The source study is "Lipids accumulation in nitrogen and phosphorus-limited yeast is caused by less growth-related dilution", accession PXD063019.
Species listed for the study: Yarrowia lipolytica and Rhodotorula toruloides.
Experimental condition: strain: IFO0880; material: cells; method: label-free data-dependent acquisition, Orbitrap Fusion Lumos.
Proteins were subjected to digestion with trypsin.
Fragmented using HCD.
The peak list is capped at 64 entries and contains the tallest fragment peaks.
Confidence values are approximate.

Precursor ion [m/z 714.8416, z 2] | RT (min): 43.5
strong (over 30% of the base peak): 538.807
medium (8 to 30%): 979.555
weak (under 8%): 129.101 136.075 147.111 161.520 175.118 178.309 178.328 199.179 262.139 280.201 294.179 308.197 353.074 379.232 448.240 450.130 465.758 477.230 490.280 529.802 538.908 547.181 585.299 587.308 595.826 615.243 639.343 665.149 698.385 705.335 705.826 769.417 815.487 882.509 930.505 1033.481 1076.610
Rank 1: C[Trioxidation]SNPPLAIHSVDK
ID confidence: 90%
Modified residues: trioxidation on C1
Formula: C59H97N17O22S
Matched intensity: 86%
Bonds covered: 11 of 12
Peaks accounted for:
y10^2	538.807
y9	979.555
y7	769.417
y11^2	595.826
y9^2	490.280
y10	1076.610
b3	353.074
y6	698.385
y5	585.299
y10-18^2	529.802
y2	262.139
y1	147.111
y4	448.240
y12^2	639.343
y11-17^2	587.308
y8	882.509
PPL internal	308.197
b4	450.130
PPLA internal	379.232
parent-18^2	705.826
y1-18	129.101
b5	547.181